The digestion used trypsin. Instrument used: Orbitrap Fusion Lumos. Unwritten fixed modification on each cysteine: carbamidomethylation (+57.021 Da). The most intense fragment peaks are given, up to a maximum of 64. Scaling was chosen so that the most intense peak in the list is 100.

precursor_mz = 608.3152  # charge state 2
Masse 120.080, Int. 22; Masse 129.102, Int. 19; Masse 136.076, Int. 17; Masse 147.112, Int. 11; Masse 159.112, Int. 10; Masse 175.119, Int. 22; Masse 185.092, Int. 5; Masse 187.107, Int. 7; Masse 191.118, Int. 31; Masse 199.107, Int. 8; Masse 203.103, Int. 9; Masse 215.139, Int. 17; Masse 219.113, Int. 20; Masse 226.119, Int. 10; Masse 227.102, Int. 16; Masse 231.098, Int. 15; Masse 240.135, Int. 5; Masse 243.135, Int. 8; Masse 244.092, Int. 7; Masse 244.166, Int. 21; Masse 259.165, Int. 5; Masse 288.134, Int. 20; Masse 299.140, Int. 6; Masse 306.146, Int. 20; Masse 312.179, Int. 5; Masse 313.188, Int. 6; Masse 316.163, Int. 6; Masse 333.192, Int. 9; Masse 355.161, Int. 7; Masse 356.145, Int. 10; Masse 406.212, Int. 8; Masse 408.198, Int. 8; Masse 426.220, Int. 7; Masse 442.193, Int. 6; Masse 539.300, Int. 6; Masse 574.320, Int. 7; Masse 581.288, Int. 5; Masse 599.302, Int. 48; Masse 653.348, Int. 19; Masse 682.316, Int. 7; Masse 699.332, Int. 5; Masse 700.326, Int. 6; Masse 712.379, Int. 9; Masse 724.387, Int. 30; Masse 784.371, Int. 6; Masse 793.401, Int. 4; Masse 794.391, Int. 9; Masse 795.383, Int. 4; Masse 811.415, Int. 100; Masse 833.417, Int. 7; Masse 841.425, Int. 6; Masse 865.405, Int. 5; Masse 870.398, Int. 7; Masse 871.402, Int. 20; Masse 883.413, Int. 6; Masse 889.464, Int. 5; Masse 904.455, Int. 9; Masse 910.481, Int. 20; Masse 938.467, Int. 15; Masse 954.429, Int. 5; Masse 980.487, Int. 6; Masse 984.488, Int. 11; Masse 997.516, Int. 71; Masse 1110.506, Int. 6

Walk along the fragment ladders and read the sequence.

Given a precursor m/z of 608.3152 and a charge of 2+, the neutral mass equals 1214.616 Da.

From the C-terminus, the y series, with water plus one proton (19.018) as its origin:
y1 175.119: +156.101 = R
y2 312.179: +137.060 = H
y3 426.220: +114.041 = N
y4 539.300: +113.080 = L/I
y5 653.348: +114.048 = N
y6 724.387: +71.039 = A
y7 811.415: +87.028 = S
y8 910.481: +99.066 = V
y9 997.516: +87.035 = S
The gap from the last y ion to the whole peptide (MH+) is 218.11, which corresponds to maybe A + F; order not shown

b series, N-terminal residue first, counted from a proton (1.007):
b2 219.113: +218.106 = maybe A + F; order not shown
b3 306.146: +87.033 = S
b? 904.455: +598.309 = a gap, left open
MH+ - H2O - last b ion: 293.16 = maybe H + R; order not shown

These singly charged ions give only part of the sequence: (218.106 Da)SVSANLNHR. Each L may be isoleucine.

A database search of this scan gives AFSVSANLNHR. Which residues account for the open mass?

218.106 = AF (calculated 218.106)
Calculated mass 1214.616 Da; observed 1214.616 Da.

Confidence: very strong, 99%
Annotation: F immonium = 120.080; SV-CO internal = 159.112; y1 = 175.119; SV internal = 187.107; a2 = 191.118; b2 = 219.113; b3-H2O = 288.134; b3 = 306.146; y2 = 312.179; y7(2+) = 406.212; y3 = 426.220; y4 = 539.300; prec-H2O(2+) = 599.302; y5 = 653.348; y6 = 724.387; y7-H2O = 793.401; y7-NH3 = 794.391; y7 = 811.415; b9 = 904.455; y8 = 910.481; y9-NH3 = 980.487; y9 = 997.516